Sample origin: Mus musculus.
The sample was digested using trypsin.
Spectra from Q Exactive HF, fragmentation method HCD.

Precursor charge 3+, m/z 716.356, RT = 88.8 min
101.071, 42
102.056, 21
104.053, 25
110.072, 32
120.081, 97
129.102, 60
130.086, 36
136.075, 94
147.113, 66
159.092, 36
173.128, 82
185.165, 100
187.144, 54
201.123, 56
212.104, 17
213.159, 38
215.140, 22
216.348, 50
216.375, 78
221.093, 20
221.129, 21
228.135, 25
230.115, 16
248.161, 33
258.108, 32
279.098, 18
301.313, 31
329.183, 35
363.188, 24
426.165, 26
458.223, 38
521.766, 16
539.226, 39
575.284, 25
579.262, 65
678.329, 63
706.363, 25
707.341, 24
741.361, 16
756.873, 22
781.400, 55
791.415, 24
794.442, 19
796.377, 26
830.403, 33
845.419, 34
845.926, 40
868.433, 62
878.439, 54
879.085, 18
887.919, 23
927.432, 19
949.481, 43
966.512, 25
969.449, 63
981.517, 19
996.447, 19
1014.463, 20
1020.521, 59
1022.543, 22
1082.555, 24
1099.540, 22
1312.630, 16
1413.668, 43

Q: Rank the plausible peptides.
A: TVQEPPGSMSIAASLVSEDTK (99%)

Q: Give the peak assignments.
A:
ion	m/z
y1	147.113
y2	248.161
y3	363.188
y5	579.262
y6	678.329
y7	791.415
y8	878.439
y9	949.481
y10	1020.521
y17 2+	845.419
b2	201.123
b3	329.183
b4	458.223
b8	796.377
b9	927.432
b10	1014.463
y1-H2O	129.102
y1-NH3	130.086
b10-H2O	996.447
a2	173.128
internal AAS-H2O	212.104
internal AAS	230.115
immonium Q	101.071
immonium E	102.056
immonium M	104.053
y17 2+ isotope	845.926